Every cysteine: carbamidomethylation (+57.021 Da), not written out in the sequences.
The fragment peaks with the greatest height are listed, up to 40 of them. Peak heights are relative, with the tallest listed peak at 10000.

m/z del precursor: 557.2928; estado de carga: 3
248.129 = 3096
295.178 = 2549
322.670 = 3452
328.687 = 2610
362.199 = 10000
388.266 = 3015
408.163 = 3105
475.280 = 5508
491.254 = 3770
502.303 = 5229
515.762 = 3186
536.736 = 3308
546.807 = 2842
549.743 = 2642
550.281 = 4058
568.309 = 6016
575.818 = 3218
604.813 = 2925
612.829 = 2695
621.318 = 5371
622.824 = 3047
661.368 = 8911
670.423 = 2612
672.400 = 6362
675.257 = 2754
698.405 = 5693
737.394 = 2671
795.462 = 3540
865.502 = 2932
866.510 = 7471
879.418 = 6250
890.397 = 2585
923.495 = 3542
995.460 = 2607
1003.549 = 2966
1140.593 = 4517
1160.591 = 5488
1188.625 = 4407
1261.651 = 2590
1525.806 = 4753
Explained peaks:
- y3, 362.199
- y4, 475.280
- y5, 661.368
- y9, 1003.549
- y5-NH3(2+), 322.670
- y11-NH3(2+), 612.829
Call: EWITHATGIWISQK, 90%
Mods: none
Molecular formula: C78H116N20O21
Share of listed intensity explained: 20%
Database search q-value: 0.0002
From protein: Carboxypeptidase A5 (Cpa5, Q8R4H4)
Position in protein: 199-212
Observed mass: 1668.857 Da
Order taken from the database: E1-H5, A6-I9, S12-K14

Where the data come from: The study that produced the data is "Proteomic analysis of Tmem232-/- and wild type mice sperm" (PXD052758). The sample was taken from Mus musculus. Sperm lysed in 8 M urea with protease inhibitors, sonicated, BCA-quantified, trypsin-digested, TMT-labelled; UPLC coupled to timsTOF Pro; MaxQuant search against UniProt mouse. Experimental condition: material: sperm from caudal epididymis; time: 8 weeks old; multiplexed genotypes: Tmem232 knockout and wild type. For digestion, trypsin was used. Instrument used: timsTOF Pro. Processing: isotope clusters collapsed and converted to charge 1; other peaks left as measured.